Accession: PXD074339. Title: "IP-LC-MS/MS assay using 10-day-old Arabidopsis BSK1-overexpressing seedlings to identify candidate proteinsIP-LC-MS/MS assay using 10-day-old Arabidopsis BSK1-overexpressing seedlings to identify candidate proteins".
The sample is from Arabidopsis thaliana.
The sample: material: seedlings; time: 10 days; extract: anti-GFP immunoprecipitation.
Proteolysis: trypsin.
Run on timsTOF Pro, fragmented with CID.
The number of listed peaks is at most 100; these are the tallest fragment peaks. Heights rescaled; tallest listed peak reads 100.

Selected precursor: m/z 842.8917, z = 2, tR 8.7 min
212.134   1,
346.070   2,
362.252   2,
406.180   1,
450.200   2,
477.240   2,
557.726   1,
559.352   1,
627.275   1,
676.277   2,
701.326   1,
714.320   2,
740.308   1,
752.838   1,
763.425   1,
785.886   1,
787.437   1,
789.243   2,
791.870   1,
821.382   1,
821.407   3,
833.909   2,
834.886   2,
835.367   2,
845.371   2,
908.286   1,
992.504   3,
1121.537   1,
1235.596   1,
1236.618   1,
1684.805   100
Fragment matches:
* 450.200 = b5
* 785.886 = y14 2+
* 821.382 = b8
* 992.504 = y9
* 1121.537 = y10
* 1235.596 = y11
ID: GGTFSNEKTNTADQSK, 90%
Formula: C68H109N21O29
Precursor mass error: -0.7 ppm
Explained intensity: 7%
Backbone bonds with an ion: 5 of 15
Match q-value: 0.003
Neutral mass: 1683.769 Da
Cleavage: one end was not made by the enzyme
Stretches of unproven order: T3-S5, T9-K16